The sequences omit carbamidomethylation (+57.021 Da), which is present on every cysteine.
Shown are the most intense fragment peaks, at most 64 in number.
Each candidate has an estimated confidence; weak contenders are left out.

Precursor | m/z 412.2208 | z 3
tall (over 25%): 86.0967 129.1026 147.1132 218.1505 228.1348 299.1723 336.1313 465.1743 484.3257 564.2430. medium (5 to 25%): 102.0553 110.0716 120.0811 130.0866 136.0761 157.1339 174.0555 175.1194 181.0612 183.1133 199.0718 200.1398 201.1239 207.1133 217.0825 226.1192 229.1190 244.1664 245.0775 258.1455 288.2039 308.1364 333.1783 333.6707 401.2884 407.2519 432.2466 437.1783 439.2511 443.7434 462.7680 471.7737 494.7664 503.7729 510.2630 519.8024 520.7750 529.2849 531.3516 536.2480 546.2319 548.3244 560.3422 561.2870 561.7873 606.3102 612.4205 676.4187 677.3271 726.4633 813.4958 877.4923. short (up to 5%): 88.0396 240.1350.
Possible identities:
1) LDESNKM[+15.9949]ILR | secure, 99%
Modified residues: oxidation on M7
Chemical formula: C51H91N15O18S
Theoretical neutral mass: 1233.6387 Da
Mass error: +1.5 ppm
Explained intensity: 32%
Bond coverage: 8 of 9
Precursor neutral mass: 1233.641 Da
Order taken from the database: S4-N5
Assigned peaks: 86.0967: immonium L/I; 484.3257: y4-CH4SO; 175.1194: y1; 529.2849: y9-CH4SO++; 201.1239: a2; 401.2884: y3; 548.3244: y4; 813.4958: y7-CH4SO; 288.2039: y2; 229.1190: b2; 561.7873: y9++ M+1; 612.4205: y5-CH4SO; 561.2870: y9++; 439.2511: y7++; 494.7664: y8-H2O++; 407.2519: y7-CH4SO++; 877.4923: y7; 102.0553: immonium E; 726.4633: y6-CH4SO; 471.7737: y8-CH4SO++; 676.4187: y5; 503.7729: y8++; 88.0396: immonium D

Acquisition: Sample species: Borreliella burgdorferi. Sample details: run type: fraction series; strain: B31-5A4; extract: total proteome, high pH reversed-phase fractionation; fraction: fraction 10.